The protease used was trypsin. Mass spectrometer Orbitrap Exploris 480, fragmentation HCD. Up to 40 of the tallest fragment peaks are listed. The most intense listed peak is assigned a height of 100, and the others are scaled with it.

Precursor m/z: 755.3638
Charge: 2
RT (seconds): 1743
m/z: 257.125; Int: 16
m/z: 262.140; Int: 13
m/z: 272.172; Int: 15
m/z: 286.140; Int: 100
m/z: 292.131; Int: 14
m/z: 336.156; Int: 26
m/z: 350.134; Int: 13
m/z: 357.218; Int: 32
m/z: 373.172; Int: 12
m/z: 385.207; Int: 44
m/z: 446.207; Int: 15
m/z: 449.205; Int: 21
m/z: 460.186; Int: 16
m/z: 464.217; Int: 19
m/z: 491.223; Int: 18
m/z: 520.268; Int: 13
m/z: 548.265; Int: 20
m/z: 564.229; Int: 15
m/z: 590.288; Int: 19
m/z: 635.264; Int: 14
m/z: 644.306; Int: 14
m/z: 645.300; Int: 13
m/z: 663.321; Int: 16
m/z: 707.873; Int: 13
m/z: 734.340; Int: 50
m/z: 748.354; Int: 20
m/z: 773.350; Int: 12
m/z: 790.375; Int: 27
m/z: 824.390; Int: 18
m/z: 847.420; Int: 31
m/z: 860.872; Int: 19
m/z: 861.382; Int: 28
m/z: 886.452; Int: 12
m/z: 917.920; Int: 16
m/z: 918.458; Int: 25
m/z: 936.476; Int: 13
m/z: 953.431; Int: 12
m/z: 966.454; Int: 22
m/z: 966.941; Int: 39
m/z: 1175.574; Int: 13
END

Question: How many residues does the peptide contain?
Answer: A total of 14 residues.

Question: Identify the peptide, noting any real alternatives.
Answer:
* AVDVYGEIAQQYGP, probability 99%

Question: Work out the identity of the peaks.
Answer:
286.140: b3
336.156: y3
350.134: internal YGE
385.207: b4
446.207: y4-H2O
449.205: internal VYGE
464.217: y4
491.223: internal AQQY
548.265: b5
663.321: y6
734.340: b7
847.420: b8
918.458: b9

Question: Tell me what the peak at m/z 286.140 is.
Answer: For m/z 286.140, the assignment is b3: the first 3 residues (AVD), charge 1+.

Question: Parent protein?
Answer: STAS/SEC14 domain-containing protein (MXAN_7297, Q1CW13), residues 50 to 63.

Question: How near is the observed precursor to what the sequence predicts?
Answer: -1.1 ppm, based on a calculated m/z of 755.3646.

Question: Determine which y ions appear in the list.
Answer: y3, y4 and y6.